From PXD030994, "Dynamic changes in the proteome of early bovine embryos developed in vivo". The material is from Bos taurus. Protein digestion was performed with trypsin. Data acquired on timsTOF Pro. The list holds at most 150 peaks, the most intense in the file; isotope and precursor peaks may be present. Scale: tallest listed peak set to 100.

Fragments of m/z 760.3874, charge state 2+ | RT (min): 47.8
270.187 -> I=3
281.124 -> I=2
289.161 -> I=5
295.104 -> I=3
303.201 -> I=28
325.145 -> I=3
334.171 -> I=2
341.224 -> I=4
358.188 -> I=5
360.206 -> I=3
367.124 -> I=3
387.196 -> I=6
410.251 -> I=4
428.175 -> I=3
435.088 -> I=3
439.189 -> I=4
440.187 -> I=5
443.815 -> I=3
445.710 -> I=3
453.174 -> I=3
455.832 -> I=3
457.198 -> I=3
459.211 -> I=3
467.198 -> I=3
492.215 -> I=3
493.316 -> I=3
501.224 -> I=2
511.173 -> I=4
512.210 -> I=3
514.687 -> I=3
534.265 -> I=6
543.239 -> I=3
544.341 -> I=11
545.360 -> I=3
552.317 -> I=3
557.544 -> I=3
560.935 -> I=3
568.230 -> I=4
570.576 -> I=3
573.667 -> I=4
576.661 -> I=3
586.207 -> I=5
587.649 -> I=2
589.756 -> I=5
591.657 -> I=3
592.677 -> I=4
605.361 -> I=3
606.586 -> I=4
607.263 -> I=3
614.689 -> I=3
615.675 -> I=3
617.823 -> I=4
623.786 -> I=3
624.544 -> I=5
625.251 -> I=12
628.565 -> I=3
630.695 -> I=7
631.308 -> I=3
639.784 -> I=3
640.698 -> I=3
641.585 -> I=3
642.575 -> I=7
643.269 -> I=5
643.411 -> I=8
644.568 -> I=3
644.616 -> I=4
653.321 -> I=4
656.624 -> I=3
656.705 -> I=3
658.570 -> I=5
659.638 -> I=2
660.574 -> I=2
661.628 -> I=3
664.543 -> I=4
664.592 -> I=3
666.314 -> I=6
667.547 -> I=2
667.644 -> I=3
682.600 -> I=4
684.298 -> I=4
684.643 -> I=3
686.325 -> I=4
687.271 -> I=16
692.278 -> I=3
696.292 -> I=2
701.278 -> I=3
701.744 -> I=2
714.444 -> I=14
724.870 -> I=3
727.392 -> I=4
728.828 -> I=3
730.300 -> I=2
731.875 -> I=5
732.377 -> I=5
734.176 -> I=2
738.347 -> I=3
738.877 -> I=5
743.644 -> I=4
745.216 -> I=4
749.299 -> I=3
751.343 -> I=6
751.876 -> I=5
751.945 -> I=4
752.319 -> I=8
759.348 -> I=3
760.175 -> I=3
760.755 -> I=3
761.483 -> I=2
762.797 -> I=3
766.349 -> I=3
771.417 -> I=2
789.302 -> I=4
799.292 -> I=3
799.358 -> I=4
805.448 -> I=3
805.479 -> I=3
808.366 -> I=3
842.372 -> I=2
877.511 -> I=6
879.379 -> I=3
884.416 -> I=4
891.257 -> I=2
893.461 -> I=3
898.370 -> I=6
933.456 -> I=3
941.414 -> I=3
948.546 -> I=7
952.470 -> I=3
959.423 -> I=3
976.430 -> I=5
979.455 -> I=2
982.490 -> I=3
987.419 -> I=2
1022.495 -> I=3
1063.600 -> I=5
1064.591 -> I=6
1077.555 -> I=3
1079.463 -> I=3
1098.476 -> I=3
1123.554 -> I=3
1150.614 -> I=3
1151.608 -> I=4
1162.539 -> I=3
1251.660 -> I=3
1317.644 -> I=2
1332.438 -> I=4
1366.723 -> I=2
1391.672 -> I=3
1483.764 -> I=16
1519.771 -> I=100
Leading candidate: GPGGTSDAYAVIQVGK
Reliability: 99%
Elemental formula: C66H106N18O23; Mass error: -5.0 ppm; Bonds covered: 10 of 15; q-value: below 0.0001; Protein's organism: Bos taurus; Precursor neutral mass: 1518.760 Da; Order not fixed by the main ion series: P2-G4, I12-Q13, V14-K16
Fragment annotation: 303.201 y3, 334.171 internal YAV, 439.189 b6-H2O, 457.198 b6, 544.341 y5, 617.823 y12-NH3 2+, 625.251 b8-H2O, 643.269 b8, 643.411 y6, 714.444 y7, 731.875 y15 2+, 732.377 y15 2+ M+1, 751.876 p-NH3 2+, 877.511 y8, 948.546 y9, 976.430 b11, 1150.614 y11, 1251.660 y12, 1519.771 p